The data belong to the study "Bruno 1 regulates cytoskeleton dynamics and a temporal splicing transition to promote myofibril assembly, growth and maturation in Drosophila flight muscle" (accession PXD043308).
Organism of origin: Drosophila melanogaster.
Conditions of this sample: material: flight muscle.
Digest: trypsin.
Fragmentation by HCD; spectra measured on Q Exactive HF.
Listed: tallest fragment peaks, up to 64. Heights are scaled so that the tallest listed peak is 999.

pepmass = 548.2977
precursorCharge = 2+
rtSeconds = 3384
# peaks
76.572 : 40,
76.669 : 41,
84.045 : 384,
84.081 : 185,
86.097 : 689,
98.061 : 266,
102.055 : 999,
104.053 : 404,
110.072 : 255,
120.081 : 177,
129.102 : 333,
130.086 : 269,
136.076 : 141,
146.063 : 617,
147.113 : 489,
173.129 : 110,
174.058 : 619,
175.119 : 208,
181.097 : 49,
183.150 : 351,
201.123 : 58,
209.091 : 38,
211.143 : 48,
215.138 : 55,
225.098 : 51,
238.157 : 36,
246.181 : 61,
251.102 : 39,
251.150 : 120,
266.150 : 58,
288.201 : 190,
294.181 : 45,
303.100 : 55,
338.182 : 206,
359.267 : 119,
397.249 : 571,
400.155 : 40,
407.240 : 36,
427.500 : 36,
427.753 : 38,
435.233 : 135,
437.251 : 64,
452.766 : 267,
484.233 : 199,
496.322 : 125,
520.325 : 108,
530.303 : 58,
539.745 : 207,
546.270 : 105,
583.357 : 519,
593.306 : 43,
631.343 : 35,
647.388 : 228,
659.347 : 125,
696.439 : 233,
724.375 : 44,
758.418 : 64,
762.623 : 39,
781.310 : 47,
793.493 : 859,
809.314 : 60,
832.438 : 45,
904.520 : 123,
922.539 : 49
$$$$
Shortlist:
  (ac)-MEPISHLVK 0.99
Modifications: acetylation on the N-terminus; Calculated mass: 1094.5794 Da; Share of listed intensity explained: 78%; Bonds covered: 8 of 8; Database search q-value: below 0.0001; Protein: CDGSH iron-sulfur domain protein (Cisd, Q9VAM6); Protein's organism: Drosophila melanogaster; Neutral mass: 1094.581 Da; Order taken from the database: none
Explained peaks: imm(E) 102.055, y7 793.493, imm(L/I) 86.097, b1 174.058, a1 146.063, y7 2+ 397.249, y5 583.357, y1 147.113, imm(M) 104.053, imm(E-H2O) 84.045, internal-PI-CO 183.150, y1-H2O 129.102, y1-NH3 130.086, y8-H2O 2+ 452.766, imm(H) 110.072, y6 696.439, internal-PISHLV 647.388, internal-ISH 338.182, imm(K-NH3) 84.081, internal-PISH 435.233, y4 496.322, y8-H2O 904.520, internal-HL 251.150, y3 359.267, internal-IS-CO 173.129, internal-SHLV 437.251, y2 246.181, internal-IS 201.123, b2 303.100, internal-SH 225.098, y8 922.539, internal-PI 211.143, b3 400.155